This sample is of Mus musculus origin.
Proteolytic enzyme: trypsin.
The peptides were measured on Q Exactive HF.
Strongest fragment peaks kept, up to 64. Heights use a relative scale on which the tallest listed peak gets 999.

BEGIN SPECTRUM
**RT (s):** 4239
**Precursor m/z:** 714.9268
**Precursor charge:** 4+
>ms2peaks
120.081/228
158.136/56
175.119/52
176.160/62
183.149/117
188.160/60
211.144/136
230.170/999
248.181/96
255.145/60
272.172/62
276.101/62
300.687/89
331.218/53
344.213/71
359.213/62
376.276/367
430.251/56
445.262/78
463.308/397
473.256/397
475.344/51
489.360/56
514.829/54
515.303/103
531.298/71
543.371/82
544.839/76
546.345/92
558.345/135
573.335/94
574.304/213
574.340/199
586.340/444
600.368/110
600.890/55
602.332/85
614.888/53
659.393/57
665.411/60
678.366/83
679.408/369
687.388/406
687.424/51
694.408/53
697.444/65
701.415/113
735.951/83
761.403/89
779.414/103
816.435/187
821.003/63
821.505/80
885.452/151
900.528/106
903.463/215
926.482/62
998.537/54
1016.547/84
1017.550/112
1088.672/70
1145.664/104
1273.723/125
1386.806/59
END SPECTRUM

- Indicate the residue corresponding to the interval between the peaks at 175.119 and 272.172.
  With a residue mass of 97.053, proline (P) matches the gap of 97.053.

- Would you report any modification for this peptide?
  Yes, it carries acetylation on the N-terminus, a TMT 6/10/11-plex tag on K3, a TMT 6/10/11-plex tag on K5 and a TMT 6/10/11-plex tag on K16.

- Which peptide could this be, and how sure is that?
  - (ac)-SSK(tmt)PK(tmt)SLEIIGAPFSK(tmt)GQPR - very high

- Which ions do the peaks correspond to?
  230.170 cleaved tag | 679.408 b8^2 | 120.081 Imm-F | 574.340 b3 | 558.345 b6^2 | 1273.723 y10 | 1145.664 y8 | 573.335 y8^2 | 546.345 a3 | 735.951 b9^2 | 821.505 b11^2 M+1 | 821.003 b11^2 | 272.172 y2 | 255.145 y2-NH3 | 1386.806 y11 | 514.829 b5^2 | 614.888 b7^2 | 175.119 y1 | 687.424 internal-K(tmt)SLE
Probably co-isolated: (tmt)-ETNLESLPLVDTHSK(tmt) (3+), giving 376.276 y1 | 463.308 y2 | 574.304 b3 | 600.368 y3 | 687.388 b4 | 701.415 y4 | 816.435 b5 | 903.463 b6 | 1016.547 b7